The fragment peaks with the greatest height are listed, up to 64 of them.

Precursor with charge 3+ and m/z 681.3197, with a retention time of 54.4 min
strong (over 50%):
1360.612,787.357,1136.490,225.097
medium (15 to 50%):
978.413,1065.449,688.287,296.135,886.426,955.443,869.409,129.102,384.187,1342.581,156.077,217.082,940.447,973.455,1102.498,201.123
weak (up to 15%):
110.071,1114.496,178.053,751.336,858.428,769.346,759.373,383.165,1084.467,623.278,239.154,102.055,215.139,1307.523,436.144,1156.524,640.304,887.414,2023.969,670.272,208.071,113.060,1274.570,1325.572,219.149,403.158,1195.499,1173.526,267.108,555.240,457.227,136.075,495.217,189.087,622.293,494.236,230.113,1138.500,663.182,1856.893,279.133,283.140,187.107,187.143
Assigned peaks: 102.055 [a1] | 110.071 [imm H] | 384.187 [y3] | 494.236 [y4-H2O] | 495.217 [y4-NH3] | 622.293 [y5-H2O] | 623.278 [y5-NH3] | 640.304 [y5] | 670.272 [b6-H2O] | 688.287 [b6] | 751.336 [y6-NH3] | 769.346 [b7-H2O] | 787.357 [b7] | 858.428 [a8] | 869.409 [y7] | 886.426 [b8] | 940.447 [y8] | 955.443 [b9-H2O] | 973.455 [b9] | 1102.498 [b10] | 1138.500 [y10-H2O] | 1156.524 [y10] | 1173.526 [b11]
Putative peptide: ETRDGEVVSEATQQQHEV
Confidence: 0.99
Mods: none
Formula: C82H132N26O35
Calculated monoisotopic mass: 2040.9348 Da
Backbone bonds with an ion: 8 of 17
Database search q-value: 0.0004
Species: Mus musculus

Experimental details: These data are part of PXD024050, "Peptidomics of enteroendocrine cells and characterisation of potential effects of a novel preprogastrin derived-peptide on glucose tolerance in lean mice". Origin (species): Mus musculus. These are peptides measured without any protease digest. The measurements were made on Q Exactive.